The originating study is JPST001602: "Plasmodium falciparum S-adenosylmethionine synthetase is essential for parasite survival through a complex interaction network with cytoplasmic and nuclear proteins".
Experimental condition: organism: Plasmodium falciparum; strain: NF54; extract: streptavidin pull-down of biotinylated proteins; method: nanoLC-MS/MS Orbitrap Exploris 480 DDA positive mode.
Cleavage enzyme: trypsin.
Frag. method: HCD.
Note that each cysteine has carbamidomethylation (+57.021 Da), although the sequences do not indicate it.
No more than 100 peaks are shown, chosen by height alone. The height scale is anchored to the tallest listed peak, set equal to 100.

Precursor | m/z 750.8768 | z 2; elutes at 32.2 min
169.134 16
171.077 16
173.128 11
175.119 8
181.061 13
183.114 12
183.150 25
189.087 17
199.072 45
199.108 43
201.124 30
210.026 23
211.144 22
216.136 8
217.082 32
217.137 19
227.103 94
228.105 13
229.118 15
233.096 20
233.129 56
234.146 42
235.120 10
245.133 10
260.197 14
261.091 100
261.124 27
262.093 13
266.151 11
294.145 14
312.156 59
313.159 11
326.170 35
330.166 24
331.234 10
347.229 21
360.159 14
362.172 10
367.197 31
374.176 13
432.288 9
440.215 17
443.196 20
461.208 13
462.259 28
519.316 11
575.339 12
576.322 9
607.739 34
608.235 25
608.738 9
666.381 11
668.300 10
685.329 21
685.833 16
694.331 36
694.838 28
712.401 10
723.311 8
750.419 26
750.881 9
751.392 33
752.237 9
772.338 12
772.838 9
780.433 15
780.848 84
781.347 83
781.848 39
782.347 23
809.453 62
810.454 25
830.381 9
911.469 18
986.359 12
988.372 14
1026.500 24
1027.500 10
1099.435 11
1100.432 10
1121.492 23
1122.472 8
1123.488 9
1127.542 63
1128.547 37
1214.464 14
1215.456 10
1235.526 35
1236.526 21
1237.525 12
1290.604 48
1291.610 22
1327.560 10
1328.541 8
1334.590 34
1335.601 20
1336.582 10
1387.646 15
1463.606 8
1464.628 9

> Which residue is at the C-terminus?
It is lysine (K).

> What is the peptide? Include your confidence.
IPYTDMNFSTAIK
Certainty: very high, 99%
Alternatives: none

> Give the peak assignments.
  183.150 a2
  211.144 b2
  260.197 y2
  331.234 y3
  432.288 y4
  519.316 y5
  666.381 y6
  685.329 y12-H2O 2+
  685.833 y12-H2O 2+ isotope
  694.331 y12 2+
  694.838 y12 2+ isotope
  780.433 y7
  911.469 y8
  1026.500 y9
  1027.500 y9 isotope
  1127.542 y10
  1128.547 y10 isotope
  1290.604 y11
  1291.610 y11 isotope
  1387.646 y12

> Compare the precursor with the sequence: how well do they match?
Since the calculated m/z is 750.8738, the error works out to +4.0 ppm.